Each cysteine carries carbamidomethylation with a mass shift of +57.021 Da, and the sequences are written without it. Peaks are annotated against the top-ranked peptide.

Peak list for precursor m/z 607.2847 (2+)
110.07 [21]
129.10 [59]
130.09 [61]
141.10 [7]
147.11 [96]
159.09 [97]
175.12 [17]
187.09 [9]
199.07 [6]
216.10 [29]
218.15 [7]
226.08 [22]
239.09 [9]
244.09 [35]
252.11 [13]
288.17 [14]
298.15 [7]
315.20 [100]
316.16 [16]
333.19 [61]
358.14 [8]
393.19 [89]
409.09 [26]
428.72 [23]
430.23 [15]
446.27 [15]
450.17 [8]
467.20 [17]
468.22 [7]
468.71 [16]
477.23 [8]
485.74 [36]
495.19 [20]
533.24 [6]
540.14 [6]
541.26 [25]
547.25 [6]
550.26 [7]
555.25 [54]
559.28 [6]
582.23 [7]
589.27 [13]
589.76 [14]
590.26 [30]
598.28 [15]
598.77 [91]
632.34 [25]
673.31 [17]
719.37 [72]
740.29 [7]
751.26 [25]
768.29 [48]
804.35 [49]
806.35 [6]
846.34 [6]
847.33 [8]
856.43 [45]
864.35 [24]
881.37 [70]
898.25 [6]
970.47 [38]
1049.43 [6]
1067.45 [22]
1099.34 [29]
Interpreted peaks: 159.09 imm(W), 147.11 y1, 598.77 p-17(2+), 719.37 y6, 881.37 b8, 333.19 y2, 130.09 y1-17, 129.10 y1-18, 768.29 b7, 856.43 y7, 970.47 y8, 485.74 y8(2+), 244.09 b2, 216.10 a2, 751.26 b7-17, 541.26 y9-18(2+), 632.34 y5, 864.35 b8-17, 428.72 y7(2+), 1067.45 b9, 226.08 b2-18, 110.07 imm(H), 495.19 b4, 467.20 a4, 316.16 y2-17, 446.27 y3, 598.28 p-18(2+), 252.11 int. NH, 358.14 b3, 740.29 a7, 550.26 y9(2+), 582.23 b5
ID: NENHSGELWK [very strong, 99%]
Mass error: +2.1 ppm; Cleavages seen: 8 of 9; Source protein: Scaffold protein ILK (ILK, Q13418); Location: 200-209; Species: Homo sapiens; Neutral mass: 1212.555 Da; Residues whose order the peaks leave open: G6-E7

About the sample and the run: Material from Homo sapiens was analysed. Peptide fragmentation: HCD.